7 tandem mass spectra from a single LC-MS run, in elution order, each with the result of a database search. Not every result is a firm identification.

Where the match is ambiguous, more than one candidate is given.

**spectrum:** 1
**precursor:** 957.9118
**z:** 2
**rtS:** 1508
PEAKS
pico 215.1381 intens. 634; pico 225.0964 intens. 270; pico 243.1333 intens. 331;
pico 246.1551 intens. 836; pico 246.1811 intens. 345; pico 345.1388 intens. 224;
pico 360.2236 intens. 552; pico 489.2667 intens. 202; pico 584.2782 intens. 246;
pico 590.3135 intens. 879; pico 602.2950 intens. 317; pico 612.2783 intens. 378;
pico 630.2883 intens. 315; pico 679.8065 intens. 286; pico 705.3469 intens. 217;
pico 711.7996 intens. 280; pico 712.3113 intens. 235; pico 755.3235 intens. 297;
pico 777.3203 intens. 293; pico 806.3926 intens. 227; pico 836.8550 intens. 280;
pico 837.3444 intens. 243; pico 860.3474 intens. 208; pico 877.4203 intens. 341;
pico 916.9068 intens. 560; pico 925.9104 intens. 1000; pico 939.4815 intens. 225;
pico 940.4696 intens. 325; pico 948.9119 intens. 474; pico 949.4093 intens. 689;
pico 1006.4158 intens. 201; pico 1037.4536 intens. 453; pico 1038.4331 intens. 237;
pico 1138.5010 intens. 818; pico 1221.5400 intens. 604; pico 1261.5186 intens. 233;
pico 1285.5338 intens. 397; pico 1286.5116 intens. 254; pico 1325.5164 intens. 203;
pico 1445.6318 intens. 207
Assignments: 215.1381 -> a2, 225.0964 -> internal SH, 243.1333 -> b2, 246.1811 -> y2, 345.1388 -> internal TQ[+0.9840]N, 360.2236 -> y3, 489.2667 -> y4, 590.3135 -> y5, 602.2950 -> a5, 612.2783 -> b5-H2O, 630.2883 -> b5, 679.8065 -> y12-CH4SO²⁺, 705.3469 -> y6, 711.7996 -> y12²⁺, 755.3235 -> y13²⁺, 777.3203 -> b6, 806.3926 -> y7, 836.8550 -> y14²⁺, 860.3474 -> b7-H2O, 877.4203 -> y8, 925.9104 -> precursor-CH4SO²⁺, 948.9119 -> precursor-H2O²⁺, 949.4093 -> precursor-NH3²⁺, 1037.4536 -> y9, 1138.5010 -> y10, 1221.5400 -> y11-CH4SO, 1261.5186 -> b11-CH4SO, 1285.5338 -> y11, 1325.5164 -> b11, 1445.6318 -> y13-CH4SO
Interpretation: EIYSHM[+15.9949]TC[+57.0215]ATDTQ[+0.9840]NVK
Conf.: 90%
Not ruled out: EIYSHM[+15.9949]TC[+57.0215]ATDTQN[+0.9840]VK - 5%
Localization is not certain.

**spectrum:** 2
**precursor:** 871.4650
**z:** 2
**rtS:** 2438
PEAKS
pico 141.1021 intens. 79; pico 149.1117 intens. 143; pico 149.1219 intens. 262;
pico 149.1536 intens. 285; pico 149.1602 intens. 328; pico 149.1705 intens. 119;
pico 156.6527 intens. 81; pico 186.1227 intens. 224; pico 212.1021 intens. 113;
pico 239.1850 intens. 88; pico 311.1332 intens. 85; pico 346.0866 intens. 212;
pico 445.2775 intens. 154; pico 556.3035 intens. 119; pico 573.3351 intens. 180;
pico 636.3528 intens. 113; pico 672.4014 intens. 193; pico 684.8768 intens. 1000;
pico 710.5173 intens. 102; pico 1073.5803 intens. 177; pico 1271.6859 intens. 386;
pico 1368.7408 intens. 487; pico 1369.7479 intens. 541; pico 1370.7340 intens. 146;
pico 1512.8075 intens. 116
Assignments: 445.2775 -> y4, 556.3035 -> y5-NH3, 573.3351 -> y5, 636.3528 -> y12²⁺, 672.4014 -> y6, 684.8768 -> y13²⁺, 1073.5803 -> y10, 1271.6859 -> y12, 1368.7408 -> y13, 1369.7479 -> y13 M+1, 1512.8075 -> y15
Interpretation: ARGSPPTSSNIVQGQIK at M+2
Conf.: 85%
Not ruled out: ARGSPPTSSN[+0.9840]IVQGQIK at M+1 - 5%
Either deamidation, or the instrument picked a heavier isotope.

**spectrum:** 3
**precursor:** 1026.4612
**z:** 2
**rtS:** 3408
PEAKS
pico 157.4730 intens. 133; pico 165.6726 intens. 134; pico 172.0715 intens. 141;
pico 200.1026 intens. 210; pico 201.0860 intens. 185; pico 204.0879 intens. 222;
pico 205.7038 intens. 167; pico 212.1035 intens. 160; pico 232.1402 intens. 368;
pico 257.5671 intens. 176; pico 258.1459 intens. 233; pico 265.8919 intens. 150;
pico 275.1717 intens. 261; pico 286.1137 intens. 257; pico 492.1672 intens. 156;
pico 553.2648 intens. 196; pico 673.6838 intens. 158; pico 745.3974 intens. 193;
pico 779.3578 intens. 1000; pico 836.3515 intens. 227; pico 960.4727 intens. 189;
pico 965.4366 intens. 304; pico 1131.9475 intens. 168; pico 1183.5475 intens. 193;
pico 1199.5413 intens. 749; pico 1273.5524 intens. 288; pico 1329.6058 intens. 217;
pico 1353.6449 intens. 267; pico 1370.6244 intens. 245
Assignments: 172.0715 -> b2, 212.1035 -> internal NP, 258.1459 -> y2-NH3, 275.1717 -> y2, 286.1137 -> b3, 553.2648 -> y4, 779.3578 -> y6, 836.3515 -> b9-NH3, 965.4366 -> y7, 1199.5413 -> y9, 1370.6244 -> b13
Interpretation: NGNPNGEGLPHWPEYN[+0.9840]QK
Conf.: 90%

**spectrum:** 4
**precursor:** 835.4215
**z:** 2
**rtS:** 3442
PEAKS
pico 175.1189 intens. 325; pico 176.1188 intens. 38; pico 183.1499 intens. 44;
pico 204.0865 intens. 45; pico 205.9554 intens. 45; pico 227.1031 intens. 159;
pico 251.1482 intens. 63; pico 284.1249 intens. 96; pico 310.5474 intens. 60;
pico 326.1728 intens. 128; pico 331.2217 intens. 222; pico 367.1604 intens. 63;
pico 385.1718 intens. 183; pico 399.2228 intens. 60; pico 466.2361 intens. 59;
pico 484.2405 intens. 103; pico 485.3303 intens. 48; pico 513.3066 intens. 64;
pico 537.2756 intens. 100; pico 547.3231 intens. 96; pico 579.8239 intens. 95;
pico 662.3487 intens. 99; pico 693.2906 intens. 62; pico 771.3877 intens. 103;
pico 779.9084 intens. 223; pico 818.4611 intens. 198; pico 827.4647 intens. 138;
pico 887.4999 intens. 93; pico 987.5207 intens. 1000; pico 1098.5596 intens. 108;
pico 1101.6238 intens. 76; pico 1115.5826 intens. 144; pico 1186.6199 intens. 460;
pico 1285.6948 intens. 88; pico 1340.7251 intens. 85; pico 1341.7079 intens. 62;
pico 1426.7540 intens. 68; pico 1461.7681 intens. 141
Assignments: 175.1189 -> y1, 227.1031 -> internal PE, 284.1249 -> internal GPE, 326.1728 -> internal PEV, 367.1604 -> b4-H2O, 385.1718 -> b4, 466.2361 -> b5-H2O, 484.2405 -> b5, 537.2756 -> b6-H2O, 547.3231 -> y5, 662.3487 -> y6, 987.5207 -> y9, 1098.5596 -> y10-NH3, 1115.5826 -> y10, 1186.6199 -> y11, 1285.6948 -> y12
Interpretation: TGPEVAQPEVDTTLGR
Conf.: 90%

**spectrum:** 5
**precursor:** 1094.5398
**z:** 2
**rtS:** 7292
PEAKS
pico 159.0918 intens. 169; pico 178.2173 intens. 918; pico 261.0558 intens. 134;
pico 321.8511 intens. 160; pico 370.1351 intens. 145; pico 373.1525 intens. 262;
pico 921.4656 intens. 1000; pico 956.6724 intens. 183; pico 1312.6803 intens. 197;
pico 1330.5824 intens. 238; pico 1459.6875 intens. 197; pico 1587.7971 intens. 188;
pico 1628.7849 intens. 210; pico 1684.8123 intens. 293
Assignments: 373.1525 -> b4-NH3, 921.4656 -> y8, 1587.7971 -> y13, 1684.8123 -> y14
Interpretation: QFGGLPEFYNIPQGYTVEK at M+1
Conf.: 60%

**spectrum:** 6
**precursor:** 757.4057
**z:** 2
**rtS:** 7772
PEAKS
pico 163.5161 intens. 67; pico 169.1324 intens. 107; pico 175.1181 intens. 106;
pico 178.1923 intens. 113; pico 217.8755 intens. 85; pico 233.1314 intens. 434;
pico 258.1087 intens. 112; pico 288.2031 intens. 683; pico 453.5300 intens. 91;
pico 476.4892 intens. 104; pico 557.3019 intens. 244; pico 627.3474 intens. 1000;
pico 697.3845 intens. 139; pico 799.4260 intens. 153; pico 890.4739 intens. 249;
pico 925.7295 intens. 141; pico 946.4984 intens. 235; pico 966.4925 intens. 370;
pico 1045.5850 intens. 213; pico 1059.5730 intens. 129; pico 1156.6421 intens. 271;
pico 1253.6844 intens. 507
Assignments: 175.1181 -> y1, 233.1314 -> a2, 288.2031 -> y2, 557.3019 -> y5, 627.3474 -> y11²⁺, 697.3845 -> internal PPLFLE, 799.4260 -> y7, 946.4984 -> y8, 1059.5730 -> y9, 1156.6421 -> y10, 1253.6844 -> y11
Interpretation: M[+15.9949]LPPLFLEPGDLR
Conf.: 99%

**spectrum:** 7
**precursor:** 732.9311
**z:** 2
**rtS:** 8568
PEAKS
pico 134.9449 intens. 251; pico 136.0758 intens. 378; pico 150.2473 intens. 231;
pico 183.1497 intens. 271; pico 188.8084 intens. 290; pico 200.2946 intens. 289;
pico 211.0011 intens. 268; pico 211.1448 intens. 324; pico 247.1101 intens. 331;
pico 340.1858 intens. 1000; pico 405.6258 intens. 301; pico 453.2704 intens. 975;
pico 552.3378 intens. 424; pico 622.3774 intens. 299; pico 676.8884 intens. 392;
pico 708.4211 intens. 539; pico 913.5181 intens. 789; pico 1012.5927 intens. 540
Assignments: no assignments
Interpretation: unidentified

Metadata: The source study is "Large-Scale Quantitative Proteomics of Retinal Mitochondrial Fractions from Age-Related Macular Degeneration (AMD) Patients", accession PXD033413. Organism of origin: Homo sapiens. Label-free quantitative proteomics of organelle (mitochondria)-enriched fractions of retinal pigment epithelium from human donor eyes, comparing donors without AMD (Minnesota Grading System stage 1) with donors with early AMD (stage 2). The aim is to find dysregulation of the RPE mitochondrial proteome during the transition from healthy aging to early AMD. The proteins were cleaved with trypsin. The instrument used was Orbitrap Fusion Lumos.